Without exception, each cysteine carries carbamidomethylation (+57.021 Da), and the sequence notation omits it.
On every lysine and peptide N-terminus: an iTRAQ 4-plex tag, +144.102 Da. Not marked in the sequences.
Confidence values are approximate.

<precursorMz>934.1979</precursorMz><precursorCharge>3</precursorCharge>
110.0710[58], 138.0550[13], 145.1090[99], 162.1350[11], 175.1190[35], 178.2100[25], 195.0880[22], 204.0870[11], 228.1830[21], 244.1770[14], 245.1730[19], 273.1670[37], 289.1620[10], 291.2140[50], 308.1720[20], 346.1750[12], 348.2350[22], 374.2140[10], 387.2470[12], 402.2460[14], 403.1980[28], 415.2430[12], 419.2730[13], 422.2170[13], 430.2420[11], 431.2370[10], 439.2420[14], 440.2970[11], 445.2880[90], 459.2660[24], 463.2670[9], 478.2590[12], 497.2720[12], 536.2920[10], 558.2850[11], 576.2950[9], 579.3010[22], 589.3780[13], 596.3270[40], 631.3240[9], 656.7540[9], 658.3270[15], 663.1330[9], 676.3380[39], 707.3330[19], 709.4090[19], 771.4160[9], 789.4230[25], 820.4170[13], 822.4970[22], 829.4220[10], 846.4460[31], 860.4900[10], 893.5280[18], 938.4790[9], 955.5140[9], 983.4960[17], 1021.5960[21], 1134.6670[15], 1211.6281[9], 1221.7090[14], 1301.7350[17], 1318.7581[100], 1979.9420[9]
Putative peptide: QTTSNLGHLNKPSIQALIHGLNR
How sure: almost certain
Modified residues: only the fixed ones | Elemental formula: C116[13C]6H206N38[15N]2O35 | Precursor error: +0.3 ppm | Bonds covered: 18 of 22 | Organism: Mus musculus
Peak labels: {"110.0710": "imm H", "145.1090": "tag ion", "175.1190": "y1", "195.0880": "internal GH", "245.1730": "a1", "273.1670": "b1", "289.1620": "y2", "308.1720": "internal LGH", "374.2140": "b2", "387.2470": "internal NK", "402.2460": "y3", "422.2170": "internal NLGH", "459.2660": "y4", "497.2720": "internal PSIQA", "579.3010": "y5-17", "596.3270": "y5", "658.3270": "b5-18", "676.3380": "b5", "709.4090": "y6", "771.4160": "b6-18", "789.4230": "b6", "822.4970": "y7", "829.4220": "b7-17", "846.4460": "b7", "893.5280": "y8", "955.5140": "a8", "983.4960": "b8", "1021.5960": "y9", "1134.6670": "y10", "1221.7090": "y11", "1301.7350": "y12-17", "1318.7581": "y12"}

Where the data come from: Sample origin: Mus musculus. Conditions of this sample: material: sperm; itraq mix: Cmtm4 knockout and wild type. The peptides result from digestion with trypsin. The spectra were recorded on Q Exactive.